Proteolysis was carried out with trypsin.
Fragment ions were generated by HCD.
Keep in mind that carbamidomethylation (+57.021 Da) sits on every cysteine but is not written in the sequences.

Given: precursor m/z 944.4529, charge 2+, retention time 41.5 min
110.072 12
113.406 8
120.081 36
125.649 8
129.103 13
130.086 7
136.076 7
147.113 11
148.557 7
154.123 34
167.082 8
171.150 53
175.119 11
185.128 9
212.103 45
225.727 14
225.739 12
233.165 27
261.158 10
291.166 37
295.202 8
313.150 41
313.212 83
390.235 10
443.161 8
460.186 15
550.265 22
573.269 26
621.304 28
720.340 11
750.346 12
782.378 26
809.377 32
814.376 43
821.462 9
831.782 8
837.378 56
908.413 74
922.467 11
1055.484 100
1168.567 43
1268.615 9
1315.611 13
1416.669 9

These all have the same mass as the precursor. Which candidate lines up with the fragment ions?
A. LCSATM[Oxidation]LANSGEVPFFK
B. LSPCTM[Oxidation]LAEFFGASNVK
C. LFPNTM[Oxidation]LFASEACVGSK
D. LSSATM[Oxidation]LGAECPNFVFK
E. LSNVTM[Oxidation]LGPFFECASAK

Which one? C, LFPNTM[Oxidation]LFASEACVGSK.

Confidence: firm, 99%
Fragment matches: 147.113: y(1), 291.166: y(3), 390.235: y(4), 550.265: y(5), 621.304: y(6), 750.346: y(7), 837.378: y(8), 908.413: y(9), 1055.484: y(10), 1168.567: y(11), 1315.611: y(12), 814.376: y(15)(2+), 261.158: b(2), 720.340: b(6), 129.103: y(1)-H2O, 130.086: y(1)-NH3, 782.378: y(15)-CH4SO(2+), 233.165: a(2), 212.103: int(PN), 313.150: int(PNT), 460.186: int(PNTM[Oxidation]), 573.269: int(PNTM[Oxidation]L), 120.081: imm. F